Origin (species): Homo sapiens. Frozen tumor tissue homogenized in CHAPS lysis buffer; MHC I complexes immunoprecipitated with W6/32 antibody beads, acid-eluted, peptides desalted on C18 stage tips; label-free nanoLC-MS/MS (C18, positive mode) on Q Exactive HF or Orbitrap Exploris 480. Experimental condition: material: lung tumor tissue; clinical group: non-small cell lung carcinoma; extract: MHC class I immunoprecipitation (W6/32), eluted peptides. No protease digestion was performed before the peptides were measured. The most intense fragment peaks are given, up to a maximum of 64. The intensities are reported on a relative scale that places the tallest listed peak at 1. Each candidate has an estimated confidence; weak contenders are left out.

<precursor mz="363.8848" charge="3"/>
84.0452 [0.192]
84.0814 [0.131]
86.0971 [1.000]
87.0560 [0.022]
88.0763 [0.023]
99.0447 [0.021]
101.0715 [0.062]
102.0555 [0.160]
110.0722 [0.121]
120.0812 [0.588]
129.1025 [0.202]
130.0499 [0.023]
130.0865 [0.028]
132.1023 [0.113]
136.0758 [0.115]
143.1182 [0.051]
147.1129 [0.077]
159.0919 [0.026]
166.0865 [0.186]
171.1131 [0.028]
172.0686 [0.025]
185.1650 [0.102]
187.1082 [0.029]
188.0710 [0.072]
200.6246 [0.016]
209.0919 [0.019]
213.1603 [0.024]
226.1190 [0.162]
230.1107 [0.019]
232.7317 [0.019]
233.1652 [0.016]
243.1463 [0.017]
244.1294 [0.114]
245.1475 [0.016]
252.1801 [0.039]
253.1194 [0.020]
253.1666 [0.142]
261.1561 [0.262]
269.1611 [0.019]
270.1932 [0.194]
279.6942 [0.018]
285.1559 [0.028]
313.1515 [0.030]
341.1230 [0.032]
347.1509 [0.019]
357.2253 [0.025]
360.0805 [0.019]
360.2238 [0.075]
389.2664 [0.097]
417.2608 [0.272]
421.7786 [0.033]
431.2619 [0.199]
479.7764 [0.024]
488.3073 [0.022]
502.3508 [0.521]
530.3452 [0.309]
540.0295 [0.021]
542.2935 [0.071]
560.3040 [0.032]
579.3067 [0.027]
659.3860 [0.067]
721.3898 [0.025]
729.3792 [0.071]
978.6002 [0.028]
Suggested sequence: LRFLEAVNK
Conf.: 0.99
Modifications: none; Chemical formula: C50H84N14O13; Theoretical neutral mass: 1088.6342 Da; Explained intensity: 75%; Bond coverage: 7 of 8; Source protein: Protein lifeguard 4 (TMBIM4, Q9HC24); Protein's organism: Homo sapiens; Measured neutral mass: 1088.633 Da; Stretches of unproven order: L1-R2
Fragment matches:
ion	m/z
imm E-H2O	84.0452
imm K-NH3	84.0814
imm L/I	86.0971
imm N	87.0560
imm E	102.0555
imm F	120.0812
y1-H2O	129.1025
y1-NH3	130.0865
int AV-CO	143.1182
y1	147.1129
int AV	171.1131
y2-H2O	243.1463
y2-NH3	244.1294
b2-H2O	252.1801
b2-NH3	253.1666
y2	261.1561
b2	270.1932
int AVN	285.1559
y3	360.2238
a3	389.2664
b3	417.2608
y4	431.2619
y8-H2O++	479.7764
a4	502.3508
b4	530.3452
y5-H2O	542.2935
y5	560.3040
b5	659.3860